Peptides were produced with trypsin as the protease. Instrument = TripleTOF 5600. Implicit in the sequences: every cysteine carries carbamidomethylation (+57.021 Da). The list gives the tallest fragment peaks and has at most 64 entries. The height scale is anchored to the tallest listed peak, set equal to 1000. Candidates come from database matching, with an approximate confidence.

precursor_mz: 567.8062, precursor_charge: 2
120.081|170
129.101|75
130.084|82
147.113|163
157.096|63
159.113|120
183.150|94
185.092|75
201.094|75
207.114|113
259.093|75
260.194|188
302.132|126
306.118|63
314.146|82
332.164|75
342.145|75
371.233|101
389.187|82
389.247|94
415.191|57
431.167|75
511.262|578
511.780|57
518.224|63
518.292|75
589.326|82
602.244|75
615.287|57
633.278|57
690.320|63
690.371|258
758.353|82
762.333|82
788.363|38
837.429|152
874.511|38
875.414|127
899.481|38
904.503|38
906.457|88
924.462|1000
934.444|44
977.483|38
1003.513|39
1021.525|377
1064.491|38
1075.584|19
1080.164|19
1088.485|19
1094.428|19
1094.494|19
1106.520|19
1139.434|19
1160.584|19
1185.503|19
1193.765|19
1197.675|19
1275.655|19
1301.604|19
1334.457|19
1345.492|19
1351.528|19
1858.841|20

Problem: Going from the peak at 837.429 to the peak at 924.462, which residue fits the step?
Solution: The observed gap, 87.033, agrees with the residue mass of serine (S), 87.032.

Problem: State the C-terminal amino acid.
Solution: K (lysine).

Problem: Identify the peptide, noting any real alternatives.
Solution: LPSFTAEELK
Est. probability: 99%

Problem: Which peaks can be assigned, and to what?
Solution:
  120.081 imm F
  129.101 y1-H2O+
  130.084 y1-NH3+
  147.113 y1+
  157.096 internal-PS-CO
  183.150 a2+
  185.092 internal-PS
  259.093 internal-EE
  260.194 y2+
  371.233 y3-H2O+
  389.247 y3+
  511.262 y9++
  589.326 y5+
  690.371 y6+
  837.429 y7+
  875.414 b8+
  906.457 y8-H2O+
  924.462 y8+
  1003.513 y9-H2O+
  1021.525 y9+